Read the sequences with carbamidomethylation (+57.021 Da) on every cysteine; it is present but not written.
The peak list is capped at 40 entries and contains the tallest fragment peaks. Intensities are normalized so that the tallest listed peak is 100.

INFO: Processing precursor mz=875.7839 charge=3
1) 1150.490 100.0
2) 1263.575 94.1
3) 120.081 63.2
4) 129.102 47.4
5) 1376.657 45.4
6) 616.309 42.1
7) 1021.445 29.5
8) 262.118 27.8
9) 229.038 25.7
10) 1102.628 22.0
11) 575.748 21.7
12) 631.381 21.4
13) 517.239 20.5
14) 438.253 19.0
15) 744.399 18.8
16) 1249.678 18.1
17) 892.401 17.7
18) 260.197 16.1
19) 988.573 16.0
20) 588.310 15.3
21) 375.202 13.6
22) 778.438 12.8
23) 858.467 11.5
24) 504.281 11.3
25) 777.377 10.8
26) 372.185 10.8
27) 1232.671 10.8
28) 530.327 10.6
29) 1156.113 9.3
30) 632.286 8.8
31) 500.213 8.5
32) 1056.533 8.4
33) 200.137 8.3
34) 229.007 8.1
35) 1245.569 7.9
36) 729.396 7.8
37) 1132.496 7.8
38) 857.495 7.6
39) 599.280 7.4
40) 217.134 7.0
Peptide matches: {"KFVESDADEELLFNIPFTGNVKL": "99%"}
PTMs: none | Calculated monoisotopic mass: 2624.3374 Da | Mass error: -2.9 ppm | Share of listed intensity explained: 79% | Bond coverage: 14 of 22 | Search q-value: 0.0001 | Precursor neutral mass: 2624.330 Da
Fragment ions:
1) 1150.490 100.0 b10
2) 1263.575 94.1 b11
3) 120.081 63.2 immonium F
4) 129.102 47.4 ?
5) 1376.657 45.4 b12
6) 616.309 42.1 int PFTGNV
7) 1021.445 29.5 b9
8) 262.118 27.8 int FN
9) 229.038 25.7 ?
10) 1102.628 22.0 y10
11) 575.748 21.7 b10^2
12) 631.381 21.4 y6
13) 517.239 20.5 int PFTGN
14) 438.253 19.0 y8^2
15) 744.399 18.8 ?
16) 1249.678 18.1 y11
17) 892.401 17.7 b8
18) 260.197 16.1 y2
19) 988.573 16.0 y9
20) 588.310 15.3 ?
21) 375.202 13.6 int LFN
22) 778.438 12.8 y7
23) 858.467 11.5 y8-NH3
24) 504.281 11.3 b4
25) 777.377 10.8 b7
26) 372.185 10.8 int TGNV
27) 1232.671 10.8 y11-NH3
28) 530.327 10.6 y5
29) 1156.113 9.3 ?
30) 632.286 8.8 b11^2
31) 500.213 8.5 ?
32) 1056.533 8.4 ?
33) 200.137 8.3 ?
34) 229.007 8.1 ?
35) 1245.569 7.9 b11-H2O
36) 729.396 7.8 ?
37) 1132.496 7.8 ?
38) 857.495 7.6 y8-H2O
39) 599.280 7.4 ?
40) 217.134 7.0 ?

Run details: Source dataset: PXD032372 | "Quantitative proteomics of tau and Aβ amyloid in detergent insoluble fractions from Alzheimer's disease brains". The biological source of the sample is Homo sapiens. The sample: material: frontal cortex; clinical group: Alzheimer's disease. Proteolysis: Lys-N. Precursors were fragmented using HCD; instrument: Orbitrap Eclipse.